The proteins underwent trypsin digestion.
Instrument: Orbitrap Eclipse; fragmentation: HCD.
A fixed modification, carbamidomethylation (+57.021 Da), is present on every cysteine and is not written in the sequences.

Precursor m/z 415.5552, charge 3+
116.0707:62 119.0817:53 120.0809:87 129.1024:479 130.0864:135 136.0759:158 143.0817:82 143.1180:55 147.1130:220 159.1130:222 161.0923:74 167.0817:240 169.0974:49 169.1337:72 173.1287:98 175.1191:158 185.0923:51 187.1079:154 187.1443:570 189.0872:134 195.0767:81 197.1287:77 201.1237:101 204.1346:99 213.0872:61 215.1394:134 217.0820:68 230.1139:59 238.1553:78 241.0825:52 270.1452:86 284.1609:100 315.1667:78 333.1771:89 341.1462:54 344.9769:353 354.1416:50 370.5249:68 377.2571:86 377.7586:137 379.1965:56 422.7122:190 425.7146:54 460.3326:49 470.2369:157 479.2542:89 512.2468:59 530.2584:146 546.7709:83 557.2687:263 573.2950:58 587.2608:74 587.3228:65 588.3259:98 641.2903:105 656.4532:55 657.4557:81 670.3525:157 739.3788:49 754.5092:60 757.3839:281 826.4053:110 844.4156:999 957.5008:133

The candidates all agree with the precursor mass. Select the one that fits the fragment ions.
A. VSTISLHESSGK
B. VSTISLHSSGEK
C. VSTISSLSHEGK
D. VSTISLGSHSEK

C

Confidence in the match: 99%
Peak identities: {"129.10": "y1-H2O", "130.09": "y1-NH3", "147.11": "y1", "159.11": "a2", "161.09": "int(ST-CO)", "169.10": "b2-H2O", "173.13": "int(IS-CO)", "187.11": "b2", "187.14": "int(TI-CO)", "189.09": "int(ST)", "197.13": "int(TI-H2O)", "201.12": "int(IS)", "204.13": "y2", "215.14": "int(TI)", "270.15": "b3-H2O", "315.17": "y3-H2O", "333.18": "y3", "354.14": "int(SHE)", "379.20": "y7(2+)", "422.71": "y8(2+)", "470.24": "y4", "479.25": "y9(2+)", "557.27": "y5", "573.30": "y11(2+)", "670.35": "y6", "739.38": "y7-H2O", "757.38": "y7", "826.41": "y8-H2O", "844.42": "y8", "957.50": "y9"}